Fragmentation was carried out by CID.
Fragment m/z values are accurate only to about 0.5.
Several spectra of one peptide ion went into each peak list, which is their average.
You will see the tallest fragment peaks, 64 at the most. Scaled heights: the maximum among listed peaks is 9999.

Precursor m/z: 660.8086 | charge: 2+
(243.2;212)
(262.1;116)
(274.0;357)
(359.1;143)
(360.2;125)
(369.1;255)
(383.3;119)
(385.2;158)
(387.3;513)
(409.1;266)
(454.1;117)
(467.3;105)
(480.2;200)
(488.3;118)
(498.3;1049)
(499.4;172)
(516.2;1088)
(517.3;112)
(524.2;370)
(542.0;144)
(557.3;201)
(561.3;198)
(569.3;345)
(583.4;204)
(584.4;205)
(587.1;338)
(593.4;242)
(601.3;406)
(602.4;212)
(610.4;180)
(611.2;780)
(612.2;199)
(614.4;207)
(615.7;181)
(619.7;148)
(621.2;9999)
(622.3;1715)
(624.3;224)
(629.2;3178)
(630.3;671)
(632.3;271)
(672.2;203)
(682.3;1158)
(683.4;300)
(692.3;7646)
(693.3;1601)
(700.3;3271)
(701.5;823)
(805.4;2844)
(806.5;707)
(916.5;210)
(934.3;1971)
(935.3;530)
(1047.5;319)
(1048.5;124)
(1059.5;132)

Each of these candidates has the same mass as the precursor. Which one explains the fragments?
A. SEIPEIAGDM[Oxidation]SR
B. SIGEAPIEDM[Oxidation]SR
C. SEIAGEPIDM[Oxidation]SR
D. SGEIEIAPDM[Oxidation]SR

(D)
The counts of b and y ions that match are 5 for A, 8 for B, 5 for C and 15 for D.

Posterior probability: 99%
Ion assignments: 262.1: y2, 409.1: y3, 524.2: y4, 621.2: y5, 692.3: y6, 805.4: y7, 934.3: y8, 1047.5: y9, 274.0: b3, 387.3: b4, 516.2: b5, 629.2: b6, 700.3: b7, 916.5: y8-H2O, 369.1: b4-H2O, 498.3: b5-H2O, 611.2: b6-H2O, 682.3: b7-H2O, 601.3: a6, 499.4: b5-H2O 13C, 517.3: b5 13C, 612.2: b6-H2O 13C, 622.3: y5 13C, 630.3: b6 13C, 683.4: b7-H2O 13C, 693.3: y6 13C, 806.5: y7 13C, 935.3: y8 13C, 1048.5: y9 13C